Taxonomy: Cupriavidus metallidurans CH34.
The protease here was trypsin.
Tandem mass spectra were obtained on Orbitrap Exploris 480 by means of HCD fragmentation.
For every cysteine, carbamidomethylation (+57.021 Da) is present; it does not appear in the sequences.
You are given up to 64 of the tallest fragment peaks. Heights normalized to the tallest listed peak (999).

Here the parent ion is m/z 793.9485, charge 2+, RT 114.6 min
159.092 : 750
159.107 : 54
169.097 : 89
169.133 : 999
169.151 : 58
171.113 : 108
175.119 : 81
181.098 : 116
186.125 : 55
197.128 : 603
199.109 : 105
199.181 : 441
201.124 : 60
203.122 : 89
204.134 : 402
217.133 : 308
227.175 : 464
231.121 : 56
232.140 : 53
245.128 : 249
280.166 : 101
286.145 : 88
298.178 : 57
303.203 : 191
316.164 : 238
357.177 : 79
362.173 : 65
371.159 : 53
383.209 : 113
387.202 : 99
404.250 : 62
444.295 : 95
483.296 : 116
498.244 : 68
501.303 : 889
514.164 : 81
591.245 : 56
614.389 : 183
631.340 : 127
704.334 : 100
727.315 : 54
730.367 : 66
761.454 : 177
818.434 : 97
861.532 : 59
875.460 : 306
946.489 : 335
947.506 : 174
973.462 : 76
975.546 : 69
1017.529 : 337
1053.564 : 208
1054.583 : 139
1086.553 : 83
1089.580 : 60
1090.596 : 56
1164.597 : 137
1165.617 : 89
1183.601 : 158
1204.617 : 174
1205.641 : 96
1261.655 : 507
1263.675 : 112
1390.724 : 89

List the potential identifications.
LIVPFAAGGTTDIVGR
Confidence in the match: confident

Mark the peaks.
[(175.119, "y1"), (232.140, "y2"), (444.295, "y4"), (818.434, "y8"), (875.460, "y9"), (946.489, "y10"), (1017.529, "y11"), (1164.597, "y12"), (1261.655, "y13"), (227.175, "b2"), (199.181, "a2"), (316.164, "internal PFA"), (387.202, "internal PFAA")]

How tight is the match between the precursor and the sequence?
Against the calculated m/z of 793.9487, the error is -0.2 ppm.

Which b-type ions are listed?
b2.